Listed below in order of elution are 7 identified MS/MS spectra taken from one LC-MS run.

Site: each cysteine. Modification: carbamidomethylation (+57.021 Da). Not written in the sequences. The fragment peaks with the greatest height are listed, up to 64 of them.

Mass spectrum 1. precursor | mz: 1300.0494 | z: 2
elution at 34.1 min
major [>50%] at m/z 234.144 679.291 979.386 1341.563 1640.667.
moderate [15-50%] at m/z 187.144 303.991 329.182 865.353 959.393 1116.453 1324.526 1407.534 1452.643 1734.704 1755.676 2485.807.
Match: TLNGGSDAQDGNQPQHNGESNEDSK (confidence 90%)
Formula: C100H155N35O47
From protein: PC4 and SFRS1-interacting protein (PSIP1, O75475)
Order taken from the database: T1-N3, G4-D10, G11-Q13, P14-Q15, G18-E19, S20-D23, S24-K25
Fragment assignments:
187.144 a2
234.144 y2
329.182 b3
679.291 y6
865.353 y8
959.393 b10
979.386 y9
1116.453 y10
1324.526 y12-NH3
1341.563 y12
1640.667 y15

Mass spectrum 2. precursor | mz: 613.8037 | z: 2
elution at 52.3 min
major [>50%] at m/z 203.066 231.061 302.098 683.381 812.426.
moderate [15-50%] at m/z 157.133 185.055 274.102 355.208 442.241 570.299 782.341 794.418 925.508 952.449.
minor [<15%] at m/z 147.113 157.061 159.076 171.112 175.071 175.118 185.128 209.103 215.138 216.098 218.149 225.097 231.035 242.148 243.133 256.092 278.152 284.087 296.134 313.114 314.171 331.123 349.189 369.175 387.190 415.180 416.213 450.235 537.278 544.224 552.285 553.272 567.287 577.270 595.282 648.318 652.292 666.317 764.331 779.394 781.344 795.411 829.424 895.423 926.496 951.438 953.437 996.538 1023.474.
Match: DDALELQSHAK (confidence 99%)
Formula: C51H83N15O20
From protein: A-kinase anchor protein 12 (AKAP12, Q02952)
Order taken from the database: none
Fragment assignments:
147.113 y1
157.133 int AL-CO
185.128 int AL
203.066 a2
209.103 int HA
215.138 int LE-CO
216.098 int QS
218.149 y2
225.097 int SH
231.061 b2
242.148 int LQ
243.133 int LE
274.102 a3
284.087 b3-H2O
296.134 int SHA
302.098 b3
314.171 int ALE
355.208 y3
387.190 a4
415.180 b4
442.241 y4
544.224 b5
552.285 y5-H2O
553.272 y5-NH3
570.299 y5
683.381 y6
794.418 y7-H2O
812.426 y7
925.508 y8
996.538 y9

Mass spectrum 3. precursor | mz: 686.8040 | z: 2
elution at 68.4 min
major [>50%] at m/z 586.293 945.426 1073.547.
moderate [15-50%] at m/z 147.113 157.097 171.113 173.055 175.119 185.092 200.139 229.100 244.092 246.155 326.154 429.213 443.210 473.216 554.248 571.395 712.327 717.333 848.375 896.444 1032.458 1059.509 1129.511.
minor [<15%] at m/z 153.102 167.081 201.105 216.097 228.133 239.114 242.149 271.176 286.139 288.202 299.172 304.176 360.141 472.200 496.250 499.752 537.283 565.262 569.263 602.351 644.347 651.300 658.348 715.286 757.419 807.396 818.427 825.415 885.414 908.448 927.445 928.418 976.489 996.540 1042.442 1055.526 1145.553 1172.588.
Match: DGAPSPMMPNEAR (confidence 99%)
Formula: C55H89N17O20S2
From protein: DNA-directed RNA polymerase II subunit RPB2 (POLR2B, P30876)
Order taken from the database: D1-G2, P9-E11
Fragment assignments:
173.055 b2
175.119 y1
216.097 a3
244.092 b3
246.155 y2
360.141 int PMM
473.216 y8 2+
565.262 y10 2+
569.263 y5-NH3
586.293 y5
717.333 y6
848.375 y7
945.426 y8
1032.458 y9
1129.511 y10

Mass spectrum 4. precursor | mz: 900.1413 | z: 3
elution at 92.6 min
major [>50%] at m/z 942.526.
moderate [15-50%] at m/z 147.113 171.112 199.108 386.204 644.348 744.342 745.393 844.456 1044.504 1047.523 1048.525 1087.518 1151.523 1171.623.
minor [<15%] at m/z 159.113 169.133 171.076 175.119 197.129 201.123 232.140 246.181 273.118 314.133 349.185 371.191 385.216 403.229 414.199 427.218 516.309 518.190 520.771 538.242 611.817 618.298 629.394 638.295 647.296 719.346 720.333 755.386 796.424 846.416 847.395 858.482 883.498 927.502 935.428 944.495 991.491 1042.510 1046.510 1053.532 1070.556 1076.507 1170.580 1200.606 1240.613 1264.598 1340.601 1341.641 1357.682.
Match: TPPTANHPVEPVTSVTQPSELLQQK (confidence 90%)
Formula: C118H192N32O40
From protein: Protein transport protein Sec24B (SEC24B, O95487)
Order taken from the database: T1-P2, P3-H7, P8-E10, P11-V12, T13-V15, T16-Q17, P18-E20
Fragment assignments:
147.113 y1
171.112 a2
199.108 b2
314.133 int PSE
385.216 y3-H2O
386.204 y3-NH3
403.229 y3
414.199 int TQPS
427.218 int EPVT
516.309 y4
611.817 b12-H2O 2+
618.298 int PPTANH
629.394 y5
719.346 b7
755.386 b15-H2O 2+
942.526 y8
1044.504 b10
1171.623 y10
1240.613 b12

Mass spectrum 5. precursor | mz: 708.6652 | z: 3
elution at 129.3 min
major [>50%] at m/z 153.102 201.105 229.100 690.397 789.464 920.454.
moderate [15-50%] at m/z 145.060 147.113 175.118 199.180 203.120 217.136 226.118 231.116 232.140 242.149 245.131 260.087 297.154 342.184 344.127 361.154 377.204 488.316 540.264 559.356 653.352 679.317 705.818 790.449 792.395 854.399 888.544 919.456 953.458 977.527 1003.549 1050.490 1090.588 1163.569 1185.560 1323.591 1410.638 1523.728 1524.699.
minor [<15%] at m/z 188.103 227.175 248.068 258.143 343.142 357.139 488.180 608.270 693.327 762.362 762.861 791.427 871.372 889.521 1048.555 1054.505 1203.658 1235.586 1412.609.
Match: SGDPMILSCLMEHLYTEK (confidence 99%)
Formula: C91H146N22O30S3
From protein: Golgi apparatus protein 1 (GLG1, Q92896)
Order taken from the database: S1-G2, E12-H13, T16-E17
Fragment assignments:
145.060 b2
147.113 y1
258.143 y2-H2O
260.087 b3
342.184 int PMI
343.142 int LSC-H2O
344.127 int DPM
357.139 b4
361.154 int LSC
377.204 y3
488.180 b5
540.264 y4
653.352 y5
705.818 y11 2+
762.362 y12 2+
762.861 y12 2+ isotope
919.456 y7
1050.490 y8
1163.569 y9
1323.591 y10
1410.638 y11
1523.728 y12

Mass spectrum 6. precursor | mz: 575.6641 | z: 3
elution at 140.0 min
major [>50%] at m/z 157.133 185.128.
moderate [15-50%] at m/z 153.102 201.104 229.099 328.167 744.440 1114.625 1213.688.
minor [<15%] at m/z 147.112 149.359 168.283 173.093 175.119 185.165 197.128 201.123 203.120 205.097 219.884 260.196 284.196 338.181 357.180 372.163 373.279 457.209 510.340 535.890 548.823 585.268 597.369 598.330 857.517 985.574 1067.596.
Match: ALVPMVEQLFSHLLK (confidence 99%)
Formula: C81H133N19O20S
From protein: Huntingtin (HTT, P42858)
Order taken from the database: A1-L2, P4-M5
Fragment assignments:
147.112 y1
157.133 a2
185.128 b2
197.128 int VP
201.104 int PM-CO
229.099 int PM
260.196 y2
284.196 b3
328.167 int VPM
338.181 int SHL
372.163 int FSH
373.279 y3
457.209 int PMVE
510.340 y4
585.268 int PMVEQ
597.369 y5
744.440 y6
857.517 y7
985.574 y8
1114.625 y9
1213.688 y10

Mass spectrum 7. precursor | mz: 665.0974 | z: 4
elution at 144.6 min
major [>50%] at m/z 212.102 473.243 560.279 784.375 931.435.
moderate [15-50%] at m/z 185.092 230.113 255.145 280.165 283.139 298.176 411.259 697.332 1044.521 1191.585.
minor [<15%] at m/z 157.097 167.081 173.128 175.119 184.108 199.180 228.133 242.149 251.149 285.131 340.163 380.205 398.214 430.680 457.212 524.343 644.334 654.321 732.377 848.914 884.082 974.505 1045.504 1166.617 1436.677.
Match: AASAPSILIHFINMFLFSHSPSNR (confidence 90%)
Formula: C122H185N33O32S
From protein: V-type proton ATPase 116 kDa subunit a 3 (TCIRG1, Q13488)
Order taken from the database: A1-S3, A4-H10, F11-I12, N13-M14, P21-N23
Fragment assignments:
157.097 int PS-CO
167.081 int PS-H2O
175.119 y1
185.092 int PS
212.102 b3-H2O
228.133 int IN
230.113 b3
251.149 int IH
280.165 int PSI-H2O
283.139 b4-H2O
285.131 int HF
298.176 int PSI
340.163 y6-H2O 2+
398.214 int IHF
411.259 int PSIL
457.212 y8-H2O 2+
473.243 y4
524.343 int PSILI
560.279 y5
697.332 y6
784.375 y7
848.914 y14 2+
931.435 y8
1044.521 y9
1191.585 y10
1436.677 y12

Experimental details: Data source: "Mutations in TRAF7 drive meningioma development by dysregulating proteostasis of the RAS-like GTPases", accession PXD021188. Species: Homo sapiens. The study asks how loss of the E3 ubiquitin ligase TRAF7, mutated in meningioma, rewires the proteome of primary meningeal cells. These shotgun proteome runs likely compare TRAF7 knockdown (shTRAF7) with GFP control knockdown (shGFP), in triplicate. Tryptic digests of meningeal cells; about 3 µg peptides on an Ultimate 3000 RSLCnano with in-house C18 column and 140 min gradient, coupled to a Q Exactive HF; data-dependent top-16 acquisition, positive mode, HCD. Experimental condition: material: primary meningeal cells; extract: tryptic digest, total proteome. Proteins were cut into peptides with trypsin. The data come from Q Exactive HF.